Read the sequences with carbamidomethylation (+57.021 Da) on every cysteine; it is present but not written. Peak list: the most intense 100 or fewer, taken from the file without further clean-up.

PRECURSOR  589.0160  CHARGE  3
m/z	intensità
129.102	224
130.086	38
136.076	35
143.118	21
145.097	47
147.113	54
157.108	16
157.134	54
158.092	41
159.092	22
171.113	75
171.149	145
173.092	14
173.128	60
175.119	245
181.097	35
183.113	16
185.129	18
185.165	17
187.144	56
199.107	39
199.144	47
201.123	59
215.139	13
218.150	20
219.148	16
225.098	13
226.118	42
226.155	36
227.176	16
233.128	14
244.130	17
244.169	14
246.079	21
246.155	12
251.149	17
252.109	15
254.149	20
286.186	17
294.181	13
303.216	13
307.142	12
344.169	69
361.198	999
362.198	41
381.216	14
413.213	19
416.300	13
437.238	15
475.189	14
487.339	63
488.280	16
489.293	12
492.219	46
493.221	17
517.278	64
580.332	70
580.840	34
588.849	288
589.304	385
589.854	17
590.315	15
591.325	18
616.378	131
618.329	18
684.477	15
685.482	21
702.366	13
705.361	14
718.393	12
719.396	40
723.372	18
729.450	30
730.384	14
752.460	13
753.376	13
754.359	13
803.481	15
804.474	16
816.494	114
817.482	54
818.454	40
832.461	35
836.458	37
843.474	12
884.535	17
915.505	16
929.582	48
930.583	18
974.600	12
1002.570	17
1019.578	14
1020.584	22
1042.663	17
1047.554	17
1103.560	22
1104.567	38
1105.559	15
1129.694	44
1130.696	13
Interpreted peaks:
y1 +R: 175.119
y2 +K: 303.216
y3 +L: 416.300
y4 +A: 487.339
y4 2+: 244.169
y5 +E: 616.378
y6 +I: 729.450
y7 +S: 816.494
y8 +L: 929.582
y9 +L: 1042.663
y10 +S: 1129.694
b2 +LG: 171.113
b7: 723.372
b8 +L: 836.458
y1-H2O: 157.108
y1-NH3: 158.092
y2-NH3: 286.186
y15-H2O 2+: 817.482
b3-H2O: 254.149
b6-H2O: 618.329
b7-H2O: 705.361
b8-H2O: 818.454
a2: 143.118
y8 M+1: 930.583
y10 M+1: 1130.696
Ranked matches:
* LGTINHSLLSIEALKR | 99%
PTMs: none
Molecular formula: C78H137N23O23
Mass error: +0.2 ppm
Bonds covered: 11 of 15
Order taken from the database: L1-G2, T3-H6

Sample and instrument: The sample was obtained from Hyphomicrobium sp. MC8b. Conditions of this sample: strain: MC8b; material: cells; medium: mineral minimal medium; time: exponential phase; genome: PRJEB40967. Digestion protease: trypsin. Acquisition instrument: Q Exactive HF.